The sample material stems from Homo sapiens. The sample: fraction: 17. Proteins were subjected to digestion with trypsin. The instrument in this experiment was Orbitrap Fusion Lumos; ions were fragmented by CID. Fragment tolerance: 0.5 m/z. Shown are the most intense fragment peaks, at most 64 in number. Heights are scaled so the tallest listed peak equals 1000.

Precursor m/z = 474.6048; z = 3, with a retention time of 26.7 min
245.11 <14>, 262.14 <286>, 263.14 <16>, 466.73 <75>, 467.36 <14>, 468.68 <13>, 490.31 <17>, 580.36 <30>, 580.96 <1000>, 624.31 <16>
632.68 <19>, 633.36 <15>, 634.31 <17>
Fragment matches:
ion	m/z
y2 +SR	262.14
y4 +LD	490.31
b4^2	466.73
b6^2 +LD	580.96
Match: (tmt)-TK(tmt)EDLDSR
Match confidence: fairly high, 90%
Mods: a TMT 6/10/11-plex tag on the N-terminus and a TMT 6/10/11-plex tag on K2 | Chemical formula: C54[13C]8H106N14[15N]2O21 | Theoretical neutral mass: 1420.7928 Da | Precursor error: -0.1 ppm | Bonds covered: 2 of 7 | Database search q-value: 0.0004 | Protein match: Beta/gamma crystallin domain-containing protein 1 (CRYBG1, Q9Y4K1) | Taxon: Homo sapiens | Observed mass: 1420.793 Da | Order not shown by the fragments: T1-D4, L5-D6, S7-R8